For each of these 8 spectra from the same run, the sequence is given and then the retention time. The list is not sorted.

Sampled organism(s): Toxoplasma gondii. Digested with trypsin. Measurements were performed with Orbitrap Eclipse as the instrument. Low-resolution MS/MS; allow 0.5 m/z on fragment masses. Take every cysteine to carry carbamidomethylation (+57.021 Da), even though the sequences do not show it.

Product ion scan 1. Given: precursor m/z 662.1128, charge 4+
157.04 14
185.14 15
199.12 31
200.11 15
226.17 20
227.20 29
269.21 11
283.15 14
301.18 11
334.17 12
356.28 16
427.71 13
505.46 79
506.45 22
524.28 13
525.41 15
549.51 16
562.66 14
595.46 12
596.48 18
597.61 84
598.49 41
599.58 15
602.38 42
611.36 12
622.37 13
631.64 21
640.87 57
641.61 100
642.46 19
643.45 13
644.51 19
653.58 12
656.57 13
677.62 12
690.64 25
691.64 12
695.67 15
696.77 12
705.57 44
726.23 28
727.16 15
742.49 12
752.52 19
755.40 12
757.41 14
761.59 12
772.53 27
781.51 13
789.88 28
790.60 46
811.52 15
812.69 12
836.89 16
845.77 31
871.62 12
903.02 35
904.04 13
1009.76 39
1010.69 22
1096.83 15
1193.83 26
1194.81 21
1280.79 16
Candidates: {"LLEVDNASPQGAAVSPSPTGILRPAGK": "98%"}
Fragment assignments: 199.12 a2; 227.20 b2; 356.28 b3; 505.46 y10^2; 597.61 y12^2; 602.38 y19^3; 640.87 y13^2; 641.61 y6; 642.46 y6+i; 690.64 y14^2; 726.23 y15^2; 755.40 b7; 761.59 y16^2; 811.52 y8; 1009.76 y10; 1010.69 y10+i; 1096.83 y11; 1193.83 y12; 1194.81 y12+i; 1280.79 y13
Recorded at 68.5 min

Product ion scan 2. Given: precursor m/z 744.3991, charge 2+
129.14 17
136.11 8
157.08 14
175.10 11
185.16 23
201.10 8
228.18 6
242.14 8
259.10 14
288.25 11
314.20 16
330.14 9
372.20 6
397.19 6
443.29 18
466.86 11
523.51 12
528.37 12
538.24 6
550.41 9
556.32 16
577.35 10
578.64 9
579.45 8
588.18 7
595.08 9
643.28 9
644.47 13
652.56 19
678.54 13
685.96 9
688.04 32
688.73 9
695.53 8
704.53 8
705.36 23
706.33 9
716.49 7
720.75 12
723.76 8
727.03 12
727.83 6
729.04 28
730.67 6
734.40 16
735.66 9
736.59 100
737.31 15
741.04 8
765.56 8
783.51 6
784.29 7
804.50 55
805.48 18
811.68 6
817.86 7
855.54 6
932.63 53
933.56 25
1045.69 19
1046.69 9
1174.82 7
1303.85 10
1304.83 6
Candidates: {"LAEELKVQCELR": "99%"}
Fragment assignments: 157.08 a2 or y1-18; 175.10 y1; 185.16 b2; 288.25 y2; 314.20 b3; 443.29 b4; 466.86 y7^2; 523.51 y8^2; 528.37 a5; 538.24 b5-18; 556.32 b5; 577.35 y4; 652.56 y10^2; 688.04 y11^2; 705.36 y5; 706.33 y5+i; 735.66 precursor-18^2; 765.56 b7-18; 783.51 b7; 804.50 y6; 805.48 y6+i; 932.63 y7; 933.56 y7+i; 1045.69 y8; 1046.69 y8+i; 1174.82 y9; 1303.85 y10; 1304.83 y10+i
Recorded at 42.9 min

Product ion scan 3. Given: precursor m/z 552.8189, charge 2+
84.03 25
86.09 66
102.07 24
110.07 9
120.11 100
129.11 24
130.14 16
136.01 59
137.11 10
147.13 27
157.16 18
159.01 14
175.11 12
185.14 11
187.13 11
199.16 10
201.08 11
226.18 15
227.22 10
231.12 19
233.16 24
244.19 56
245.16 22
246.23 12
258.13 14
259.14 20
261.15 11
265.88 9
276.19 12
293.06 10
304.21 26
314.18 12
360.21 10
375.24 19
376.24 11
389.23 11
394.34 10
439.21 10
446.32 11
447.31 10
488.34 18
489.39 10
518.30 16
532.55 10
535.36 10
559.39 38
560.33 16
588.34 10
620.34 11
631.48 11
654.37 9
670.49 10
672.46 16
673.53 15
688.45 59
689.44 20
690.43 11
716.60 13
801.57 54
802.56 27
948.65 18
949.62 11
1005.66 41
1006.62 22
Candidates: {"VGFLEALVEK": "99%"}
Fragment assignments: 86.09 Imm-L/I; 120.11 Imm-F; 129.11 a2 or y1-18; 147.13 y1; 157.16 b2; 259.14 y2-17; 276.19 y2 or a3; 304.21 b3; 375.24 y3; 389.23 a4; 488.34 y4; 559.39 y5; 560.33 y5+i; 688.45 y6; 689.44 y6+i; 801.57 y7; 802.56 y7+i; 948.65 y8; 949.62 y8+i; 1005.66 y9; 1006.62 y9+i
Recorded at 79.7 min

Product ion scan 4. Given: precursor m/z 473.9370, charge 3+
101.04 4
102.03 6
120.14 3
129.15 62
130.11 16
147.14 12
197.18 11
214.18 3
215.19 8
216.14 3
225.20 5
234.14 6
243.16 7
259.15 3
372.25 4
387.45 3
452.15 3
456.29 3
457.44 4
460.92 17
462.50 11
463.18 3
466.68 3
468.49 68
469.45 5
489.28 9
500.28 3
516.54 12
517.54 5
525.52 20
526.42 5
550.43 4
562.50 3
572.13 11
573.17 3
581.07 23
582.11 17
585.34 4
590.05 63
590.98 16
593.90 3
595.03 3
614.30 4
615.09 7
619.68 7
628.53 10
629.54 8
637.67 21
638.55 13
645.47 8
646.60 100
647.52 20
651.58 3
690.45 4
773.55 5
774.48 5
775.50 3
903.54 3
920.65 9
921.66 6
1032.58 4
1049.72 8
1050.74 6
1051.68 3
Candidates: {"KLEEFKRPASSK": "99%"}
Fragment assignments: 120.14 Imm-F; 129.15 y1-18; 147.14 y1; 234.14 y2; 387.45 y7^2; 460.92 y8^2; 489.28 y5; 500.28 b4; 516.54 y9-18^2; 525.52 y9^2; 550.43 b9^2; 581.07 y10-18^2; 590.05 y10^2; 593.90 b10^2; 628.53 b11-18^2 or y6-17; 637.67 b11^2 or y11-18^2; 645.47 y6; 646.60 y11^2; 773.55 y7; 920.65 y8; 921.66 y8+i; 1049.72 y9; 1050.74 y9+i
Recorded at 13.9 min

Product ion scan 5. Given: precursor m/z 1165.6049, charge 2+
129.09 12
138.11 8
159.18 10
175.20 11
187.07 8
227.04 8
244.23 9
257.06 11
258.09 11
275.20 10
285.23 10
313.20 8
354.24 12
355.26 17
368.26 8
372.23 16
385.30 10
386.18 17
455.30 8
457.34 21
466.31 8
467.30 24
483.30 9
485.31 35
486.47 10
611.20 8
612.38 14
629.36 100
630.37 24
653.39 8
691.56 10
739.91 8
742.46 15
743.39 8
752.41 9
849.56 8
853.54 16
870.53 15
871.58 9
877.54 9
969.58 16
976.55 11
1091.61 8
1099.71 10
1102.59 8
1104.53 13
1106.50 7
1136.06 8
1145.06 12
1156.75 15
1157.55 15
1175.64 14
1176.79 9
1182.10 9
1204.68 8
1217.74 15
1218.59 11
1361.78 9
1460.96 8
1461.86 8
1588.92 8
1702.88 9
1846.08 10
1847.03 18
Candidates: {"KGVSLPATYEEWVQLPEQQK": "99%"}
Fragment assignments: 129.09 y1-18; 159.18 Imm-W; 258.09 y2-17; 275.20 y2; 285.23 b3; 354.24 b4-18; 355.26 b4-17; 372.23 b4; 385.30 y3-18; 386.18 y3-17; 457.34 a5; 467.30 b5-18; 485.31 b5; 486.47 b5+i; 612.38 y5-17; 629.36 y5; 630.37 y5+i; 653.39 b7; 742.46 y6; 743.39 y6+i; 853.54 y7-17; 870.53 y7; 871.58 y7+i; 969.58 y8; 1156.75 precursor-18^2; 1175.64 b11; 1176.79 b11+i; 1361.78 b12; 1460.96 b13; 1461.86 b13+i; 1588.92 b14; 1846.08 y15
Recorded at 78.5 min

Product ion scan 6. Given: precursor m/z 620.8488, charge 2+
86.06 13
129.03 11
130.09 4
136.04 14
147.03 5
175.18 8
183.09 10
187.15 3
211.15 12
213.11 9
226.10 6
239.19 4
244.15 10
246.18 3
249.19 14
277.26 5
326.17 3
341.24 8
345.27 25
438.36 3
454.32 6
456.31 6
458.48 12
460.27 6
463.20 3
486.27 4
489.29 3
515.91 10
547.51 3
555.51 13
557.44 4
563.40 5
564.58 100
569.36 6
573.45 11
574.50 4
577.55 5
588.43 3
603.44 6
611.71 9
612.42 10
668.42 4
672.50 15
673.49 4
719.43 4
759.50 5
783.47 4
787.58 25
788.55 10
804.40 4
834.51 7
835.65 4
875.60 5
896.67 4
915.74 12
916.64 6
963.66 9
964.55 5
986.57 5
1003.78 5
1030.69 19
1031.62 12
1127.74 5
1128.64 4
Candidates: {"LPDKDVIDGIR": "99%"}
Fragment assignments: 175.18 y1; 211.15 b2; 326.17 b3; 345.27 y3; 454.32 b4; 458.48 y8^2; 460.27 y4; 515.91 y9^2; 555.51 y10-18^2 or y5-18; 564.58 y10^2; 569.36 b5; 573.45 y5; 574.50 y5+i; 611.71 precursor-18^2; 668.42 b6; 672.50 y6; 673.49 y6+i; 787.58 y7; 788.55 y7+i; 896.67 b8; 915.74 y8; 916.64 y8+i; 1030.69 y9; 1031.62 y9+i; 1127.74 y10; 1128.64 y10+i
Recorded at 43.7 min

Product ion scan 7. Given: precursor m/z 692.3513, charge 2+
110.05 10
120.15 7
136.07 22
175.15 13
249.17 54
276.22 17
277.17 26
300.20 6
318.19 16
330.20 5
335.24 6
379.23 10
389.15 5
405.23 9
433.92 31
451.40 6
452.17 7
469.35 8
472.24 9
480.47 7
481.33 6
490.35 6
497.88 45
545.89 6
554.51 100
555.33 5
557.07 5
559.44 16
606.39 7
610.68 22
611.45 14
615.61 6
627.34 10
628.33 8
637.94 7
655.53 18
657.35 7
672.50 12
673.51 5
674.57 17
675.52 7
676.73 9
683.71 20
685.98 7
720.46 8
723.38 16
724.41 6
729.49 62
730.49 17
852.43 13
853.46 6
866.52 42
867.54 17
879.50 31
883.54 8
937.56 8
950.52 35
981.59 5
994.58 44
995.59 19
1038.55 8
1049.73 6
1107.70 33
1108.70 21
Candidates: {"YILGAHGLSHCR": "99%"}
Fragment assignments: 110.05 Imm-H; 175.15 y1; 249.17 a2; 277.17 b2; 318.19 y2-17; 335.24 y2; 433.92 y7^2; 469.35 y8^2; 472.24 y3; 490.35 a5; 497.88 y9^2; 554.51 y10^2; 559.44 y4; 655.53 b6; 672.50 y5; 673.51 y5+i; 683.71 precursor-18^2; 729.49 y6; 730.49 y6+i; 866.52 y7; 867.54 y7+i; 937.56 y8; 994.58 y9; 995.59 y9+i; 1049.73 b10; 1107.70 y10; 1108.70 y10+i
Recorded at 19.9 min

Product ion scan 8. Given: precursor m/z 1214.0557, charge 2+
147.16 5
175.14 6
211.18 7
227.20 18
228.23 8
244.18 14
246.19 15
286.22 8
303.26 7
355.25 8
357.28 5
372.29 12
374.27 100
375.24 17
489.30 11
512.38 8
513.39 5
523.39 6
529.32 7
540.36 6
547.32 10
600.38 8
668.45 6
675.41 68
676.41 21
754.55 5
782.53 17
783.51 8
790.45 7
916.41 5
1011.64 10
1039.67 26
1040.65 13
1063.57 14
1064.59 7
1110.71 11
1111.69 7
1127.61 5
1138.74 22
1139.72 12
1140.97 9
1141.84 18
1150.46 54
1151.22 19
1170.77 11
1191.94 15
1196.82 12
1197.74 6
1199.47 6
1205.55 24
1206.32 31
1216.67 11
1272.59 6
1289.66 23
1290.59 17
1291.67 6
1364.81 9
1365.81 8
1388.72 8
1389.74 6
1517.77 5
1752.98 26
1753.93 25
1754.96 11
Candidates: {"SRQPALEQEVPESGEDGEDARQ": "99%"}
Fragment assignments: 147.16 y1; 227.20 b2-17; 244.18 b2; 286.22 y2-17; 303.26 y2; 355.25 b3-17; 357.28 y3-17; 372.29 b3; 374.27 y3; 375.24 y3+i; 489.30 y4; 512.38 a5; 523.39 b5-17; 540.36 b5; 600.38 y5-18; 675.41 y6; 676.41 y6+i; 754.55 a7; 782.53 b7; 783.51 b7+i; 790.45 y7; 1011.64 a9; 1039.67 b9; 1040.65 b9+i; 1063.57 y10; 1064.59 y10+i; 1110.71 a10; 1138.74 b10; 1139.72 b10+i; 1170.77 y21^2; 1272.59 y12-17; 1289.66 y12; 1290.59 y12+i; 1364.81 b12; 1365.81 b12+i; 1388.72 y13; 1389.74 y13+i; 1517.77 y14; 1752.98 b16; 1753.93 b16+i
Recorded at 33.0 min